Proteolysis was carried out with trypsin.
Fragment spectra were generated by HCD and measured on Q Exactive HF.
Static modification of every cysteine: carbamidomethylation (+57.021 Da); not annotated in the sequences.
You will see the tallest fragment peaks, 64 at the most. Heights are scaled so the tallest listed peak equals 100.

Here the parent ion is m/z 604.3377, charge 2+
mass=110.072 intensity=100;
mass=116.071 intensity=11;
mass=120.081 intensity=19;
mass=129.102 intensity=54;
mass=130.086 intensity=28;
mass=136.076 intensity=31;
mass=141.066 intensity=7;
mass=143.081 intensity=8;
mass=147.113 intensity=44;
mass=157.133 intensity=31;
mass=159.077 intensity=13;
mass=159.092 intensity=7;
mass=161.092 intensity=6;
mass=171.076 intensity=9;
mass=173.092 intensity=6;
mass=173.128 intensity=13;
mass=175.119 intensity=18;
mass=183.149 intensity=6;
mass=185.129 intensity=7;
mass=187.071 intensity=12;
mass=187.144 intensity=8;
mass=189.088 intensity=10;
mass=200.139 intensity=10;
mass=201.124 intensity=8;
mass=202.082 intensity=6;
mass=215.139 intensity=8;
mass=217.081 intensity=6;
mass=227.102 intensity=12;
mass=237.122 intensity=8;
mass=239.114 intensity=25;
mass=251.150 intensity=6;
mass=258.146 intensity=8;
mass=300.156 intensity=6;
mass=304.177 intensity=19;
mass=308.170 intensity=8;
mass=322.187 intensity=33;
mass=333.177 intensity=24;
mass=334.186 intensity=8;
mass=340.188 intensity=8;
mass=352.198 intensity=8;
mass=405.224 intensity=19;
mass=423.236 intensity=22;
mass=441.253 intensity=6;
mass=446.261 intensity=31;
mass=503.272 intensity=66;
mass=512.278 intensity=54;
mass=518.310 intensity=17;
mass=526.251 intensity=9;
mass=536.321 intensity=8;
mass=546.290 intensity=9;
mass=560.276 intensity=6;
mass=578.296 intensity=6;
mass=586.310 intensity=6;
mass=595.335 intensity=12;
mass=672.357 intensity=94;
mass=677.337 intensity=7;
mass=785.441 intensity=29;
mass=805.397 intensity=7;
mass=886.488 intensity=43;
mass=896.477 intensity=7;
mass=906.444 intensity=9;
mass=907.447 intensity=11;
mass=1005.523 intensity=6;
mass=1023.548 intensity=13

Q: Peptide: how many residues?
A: 11 amino acid residues.

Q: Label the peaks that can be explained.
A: 147.113 [y1], 333.177 [y3], 446.261 [y4], 672.357 [y6], 785.441 [y7], 886.488 [y8], 1023.548 [y9], 512.278 [y9++], 185.129 [b2], 322.187 [b3], 423.236 [b4], 536.321 [b5], 129.102 [y1-H2O], 130.086 [y1-NH3], 258.146 [y2-H2O], 503.272 [y9-H2O++], 304.177 [b3-H2O], 405.224 [b4-H2O], 518.310 [b5-H2O], 157.133 [a2], 595.335 [precursor-H2O++], 159.077 [internal GE-CO], 187.071 [internal GE], 187.144 [internal TI-CO], 215.139 [internal TI], 227.102 [internal PE], 239.114 [internal HT], 251.150 [internal IH], 300.156 [internal EIG], 334.186 [internal IHT-H2O], 340.188 [internal IPE], 352.198 [internal IHT], 526.251 [internal PEIGE], 110.072 [Imm-H]

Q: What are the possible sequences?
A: AIHTIPEIGEK
How sure: 0.99